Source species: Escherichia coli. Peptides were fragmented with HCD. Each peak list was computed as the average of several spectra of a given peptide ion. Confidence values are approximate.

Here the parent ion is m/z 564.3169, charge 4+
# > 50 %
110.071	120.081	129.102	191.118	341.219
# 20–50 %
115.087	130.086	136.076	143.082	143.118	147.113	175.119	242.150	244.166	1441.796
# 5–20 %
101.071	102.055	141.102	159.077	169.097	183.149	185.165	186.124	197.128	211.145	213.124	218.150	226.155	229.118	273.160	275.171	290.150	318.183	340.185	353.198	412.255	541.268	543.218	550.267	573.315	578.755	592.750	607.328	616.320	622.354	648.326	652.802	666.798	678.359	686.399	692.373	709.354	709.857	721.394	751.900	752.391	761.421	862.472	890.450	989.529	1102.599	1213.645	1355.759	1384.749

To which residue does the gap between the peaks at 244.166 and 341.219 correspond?
It works out to 97.053, which fits proline (P) (residue mass 97.053).

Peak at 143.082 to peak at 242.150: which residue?
The observed gap, 99.068, agrees with the residue mass of valine (V), 99.068.

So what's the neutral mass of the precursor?
Neutral mass = 4 × (m/z − 1.00728) = 2253.238 Da.

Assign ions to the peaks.
102.055 → E immonium
115.087 → a2
120.081 → F immonium
129.102 → y1-H2O
130.086 → y1-NH3
141.102 → internal-AP-CO
143.082 → b2
147.113 → y1
169.097 → internal-AP
183.149 → internal-PL-CO
186.124 → internal-GK
211.145 → internal-PL
226.155 → y2-H2O
229.118 → internal-VE
242.150 → b3
244.166 → y2
290.150 → internal-AFA
318.183 → internal-VAF
340.185 → internal-PLE
341.219 → y3
412.255 → y4
607.328 → y11-H2O++
616.320 → y11++
622.354 → internal-PGKPLE
648.326 → y6
721.394 → y13++
761.421 → y7
862.472 → y16++
890.450 → y8
989.529 → y9
1102.599 → y10
1213.645 → y11-H2O
1441.796 → y13

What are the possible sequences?
AAVAFAPGKPLEIVEIDVAPPK with a sodium ion in place of a proton (+21.982 Da); the site is not settled [near certain, 99%]

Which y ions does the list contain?
y1, y2, y3, y4, y6, y7, y8, y9, y10, y11, y13 and y16.